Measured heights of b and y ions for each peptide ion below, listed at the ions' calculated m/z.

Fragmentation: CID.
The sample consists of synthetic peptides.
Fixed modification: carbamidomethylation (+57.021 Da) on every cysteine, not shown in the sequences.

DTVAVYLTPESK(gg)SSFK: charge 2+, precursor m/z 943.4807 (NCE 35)
316.150 → 30 "b3";
381.213 → 20 "y3";
387.187 → 90 "b4";
468.245 → 80 "y4";
486.256 → 100 "b5";
512.259 → 10 "y8(2+)";
562.783 → 30 "y9(2+)";
649.319 → 100 "b6";
700.856 → 50 "y11(2+)";
710.383 → 20 "y5";
750.391 → 70 "y12(2+)";
762.403 → 100 "b7";
785.909 → 60 "y13(2+)";
796.894 → 20 "b14(2+)";
797.415 → 70 "y6";
835.443 → 40 "y14(2+)";
863.451 → 170 "b8";
885.967 → 70 "y15(2+)";
926.458 → 80 "y7";
1023.511 → 999 "y8";
1124.558 → 619 "y9";
1237.642 → 330 "y10";
1400.706 → 460 "y11";
1499.774 → 70 "y12";
1570.811 → 20 "y13";
1592.780 → 30 "b14";
1739.849 → 10 "b15"

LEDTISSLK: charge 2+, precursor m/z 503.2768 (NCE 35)
217.634 → 20 "y4(2+)";
243.134 → 370 "b2";
347.229 → 50 "y3";
358.161 → 80 "b3";
434.261 → 150 "y4";
446.735 → 10 "y8(2+)";
459.209 → 50 "b4";
547.345 → 70 "y5";
572.293 → 50 "b5";
648.393 → 110 "y6";
659.325 → 10 "b6";
746.357 → 20 "b7";
763.420 → 999 "y7";
859.441 → 20 "b8";
892.462 → 90 "y8"

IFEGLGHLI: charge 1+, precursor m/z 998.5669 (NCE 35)
382.245 → 50 "y3";
439.266 → 50 "y4";
552.350 → 20 "y5";
609.372 → 80 "y6";
617.329 → 10 "b6";
738.414 → 80 "y7";
754.388 → 500 "b7";
867.472 → 999 "b8";
885.483 → 60 "y8"

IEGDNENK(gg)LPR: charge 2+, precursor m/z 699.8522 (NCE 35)
243.134 → 100 "b2";
272.172 → 749 "y2";
300.155 → 20 "b3";
385.256 → 430 "y3";
415.182 → 80 "b4";
492.765 → 100 "y7(2+)";
529.225 → 40 "b5";
550.278 → 70 "y8(2+)";
578.789 → 999 "y9(2+)";
612.796 → 30 "b10(2+)";
627.394 → 190 "y4";
643.310 → 629 "y10(2+)";
658.268 → 70 "b6";
741.437 → 370 "y5";
772.311 → 60 "b7";
870.479 → 160 "y6";
984.522 → 220 "y7";
1014.449 → 200 "b8";
1099.549 → 50 "y8";
1127.533 → 490 "b9";
1156.571 → 270 "y9";
1224.585 → 20 "b10";
1285.613 → 10 "y10"

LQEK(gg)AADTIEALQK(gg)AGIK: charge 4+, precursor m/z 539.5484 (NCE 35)
242.150 → 210 "b2";
260.197 → 20 "y2";
307.169 → 120 "b4(2+)";
315.700 → 40 "y5(2+)";
317.218 → 110 "y3";
342.687 → 320 "b5(2+)";
357.877 → 10 "y9(3+)";
371.193 → 210 "b3";
378.206 → 699 "b6(2+)";
379.730 → 80 "y6(2+)";
388.255 → 160 "y4";
395.571 → 40 "y10(3+)";
429.254 → 70 "y11(3+)";
435.719 → 350 "b7(2+)";
467.596 → 90 "y12(3+)";
471.790 → 110 "y8(2+)";
486.243 → 280 "b8(2+)";
491.275 → 50 "y13(3+)";
514.954 → 90 "y14(3+)";
589.979 → 50 "b14(3+)";
592.854 → 470 "y10(2+)";
595.667 → 90 "y15(3+)";
607.307 → 70 "b10(2+)";
613.330 → 120 "b4";
630.393 → 190 "y5";
632.666 → 390 "b16(3+)";
638.681 → 569 "y16(3+)";
642.825 → 659 "b11(2+)";
670.360 → 100 "b17(3+)";
681.367 → 250 "y17(3+)";
684.367 → 180 "b5";
699.367 → 70 "b12(2+)";
700.891 → 999 "y12(2+)";
736.409 → 739 "y13(2+)";
755.405 → 120 "b6";
758.452 → 130 "y6";
763.396 → 130 "b13(2+)";
771.928 → 160 "y14(2+)";
870.432 → 30 "b7";
871.536 → 50 "y7";
884.465 → 10 "b14(2+)";
942.573 → 30 "y8";
948.495 → 50 "b16(2+)";
971.479 → 20 "b8";
1071.616 → 20 "y9";
1084.563 → 10 "b9"

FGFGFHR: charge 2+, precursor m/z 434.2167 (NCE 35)
175.119 → 120 "y1";
205.097 → 170 "b2";
258.638 → 30 "y4(2+)";
312.178 → 200 "y2";
332.172 → 999 "y5(2+)";
347.161 → 20 "b6(2+)";
352.166 → 100 "b3";
360.682 → 579 "y6(2+)";
409.187 → 70 "b4";
459.246 → 190 "y3";
516.268 → 729 "y4";
556.255 → 40 "b5";
663.336 → 360 "y5";
693.314 → 160 "b6";
720.358 → 240 "y6"

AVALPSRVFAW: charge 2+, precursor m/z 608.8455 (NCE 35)
205.097 → 70 "y1";
242.150 → 180 "b3";
276.134 → 90 "y2";
339.690 → 10 "y5(2+)";
355.234 → 200 "b4";
383.206 → 20 "y6(2+)";
423.203 → 60 "y3";
431.732 → 90 "y7(2+)";
471.282 → 30 "b9(2+)";
488.274 → 60 "y8(2+)";
506.801 → 90 "b10(2+)";
522.271 → 30 "y4";
523.793 → 90 "y9(2+)";
539.319 → 20 "b6";
573.327 → 50 "y10(2+)";
678.372 → 10 "y5";
695.420 → 40 "b7";
765.404 → 20 "y6";
794.488 → 110 "b8";
862.457 → 999 "y7";
941.557 → 190 "b9";
975.541 → 50 "y8";
1012.594 → 260 "b10";
1046.578 → 80 "y9"

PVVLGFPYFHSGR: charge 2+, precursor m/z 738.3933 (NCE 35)
296.197 → 190 "b3";
319.172 → 40 "y3";
409.281 → 110 "b4";
432.212 → 20 "y7(2+)";
456.231 → 80 "y4";
466.302 → 110 "b5";
534.257 → 30 "y9(2+)";
590.799 → 110 "y10(2+)";
603.300 → 130 "y5";
613.371 → 310 "b6";
640.333 → 220 "y11(2+)";
651.338 → 10 "b12(2+)";
689.867 → 20 "y12(2+)";
710.424 → 220 "b7";
766.363 → 30 "y6";
863.416 → 999 "y7";
873.487 → 20 "b8";
1010.484 → 250 "y8";
1020.555 → 30 "b9";
1067.506 → 559 "y9";
1157.614 → 30 "b10";
1180.590 → 200 "y10";
1244.646 → 20 "b11";
1279.658 → 80 "y11"

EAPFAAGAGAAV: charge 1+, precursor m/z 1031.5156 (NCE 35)
445.241 → 30 "y6";
516.278 → 50 "y7";
587.315 → 50 "y8";
644.304 → 50 "b7";
715.341 → 140 "b8";
772.362 → 90 "b9";
831.436 → 290 "y10";
843.400 → 609 "b10";
914.437 → 999 "b11"

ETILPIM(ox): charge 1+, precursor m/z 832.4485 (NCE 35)
279.137 → 20 "y2";
376.190 → 999 "y3";
457.266 → 20 "b4";
489.274 → 140 "y4";
554.318 → 20 "b5";
602.358 → 20 "y5";
667.403 → 80 "b6"

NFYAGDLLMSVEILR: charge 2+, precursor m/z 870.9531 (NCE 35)
262.119 → 20 "b2";
288.203 → 70 "y2";
401.287 → 130 "y3";
425.182 → 260 "b3";
496.219 → 80 "b4";
530.330 → 420 "y4";
553.241 → 20 "b5";
623.347 → 20 "y11(2+)";
629.398 → 280 "y5";
668.267 → 90 "b6";
716.430 → 799 "y6";
740.397 → 430 "y13(2+)";
781.352 → 220 "b7";
813.932 → 60 "y14(2+)";
847.471 → 999 "y7";
894.436 → 330 "b8";
960.555 → 629 "y8";
1025.476 → 360 "b9";
1073.639 → 210 "y9";
1112.508 → 130 "b10";
1188.666 → 110 "y10";
1211.577 → 80 "b11";
1245.687 → 490 "y11";
1316.724 → 450 "y12";
1340.619 → 100 "b12";
1453.703 → 90 "b13";
1479.788 → 180 "y13";
1566.787 → 90 "b14"

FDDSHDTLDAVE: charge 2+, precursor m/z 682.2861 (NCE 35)
247.129 → 100 "y2";
263.103 → 20 "b2";
318.166 → 30 "y3";
378.130 → 20 "b3";
433.193 → 40 "y4";
466.193 → 10 "b8(2+)";
523.707 → 70 "b9(2+)";
546.277 → 40 "y5";
551.238 → 70 "y10(2+)";
559.225 → 889 "b10(2+)";
602.221 → 40 "b5";
608.759 → 999 "b11(2+)";
647.325 → 60 "y6";
717.247 → 30 "b6";
762.352 → 20 "y7";
818.295 → 40 "b7";
899.411 → 30 "y8";
931.379 → 110 "b8";
986.443 → 20 "y9";
1046.406 → 150 "b9";
1101.469 → 20 "y10";
1117.443 → 559 "b10";
1216.496 → 290 "y11"

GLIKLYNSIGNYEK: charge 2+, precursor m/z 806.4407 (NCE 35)
276.155 → 30 "y2";
284.197 → 40 "b3";
401.745 → 10 "b7(2+)";
405.703 → 20 "y7(2+)";
412.292 → 20 "b4";
439.219 → 90 "y3";
445.261 → 10 "b8(2+)";
462.725 → 20 "y8(2+)";
501.803 → 20 "b9(2+)";
525.376 → 20 "b5";
530.313 → 40 "b10(2+)";
544.256 → 10 "y9(2+)";
553.262 → 170 "y4";
587.335 → 10 "b11(2+)";
600.798 → 20 "y10(2+)";
610.283 → 999 "y5";
664.846 → 579 "y11(2+)";
668.867 → 20 "b12(2+)";
688.439 → 70 "b6";
721.388 → 629 "y12(2+)";
723.367 → 320 "y6";
733.388 → 50 "b13(2+)";
777.930 → 400 "y13(2+)";
810.399 → 80 "y7";
889.514 → 150 "b8";
924.442 → 20 "y8";
1002.598 → 559 "b9";
1059.620 → 110 "b10";
1087.505 → 220 "y9";
1173.663 → 70 "b11";
1328.684 → 140 "y11";
1336.726 → 80 "b12";
1441.769 → 20 "y12";
1465.769 → 120 "b13"

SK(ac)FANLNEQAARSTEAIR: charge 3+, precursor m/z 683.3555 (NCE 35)
258.145 → 70 "b2";
405.213 → 70 "b3";
416.735 → 10 "y7(2+)";
476.250 → 10 "b4";
488.283 → 20 "y4";
551.802 → 20 "y10(2+)";
573.283 → 20 "b10(2+)";
616.323 → 20 "y11(2+)";
673.345 → 90 "y12(2+)";
703.377 → 10 "b6";
729.887 → 40 "y13(2+)";
730.368 → 30 "b13(2+)";
786.908 → 130 "y14(2+)";
822.427 → 360 "y15(2+)";
895.961 → 999 "y16(2+)"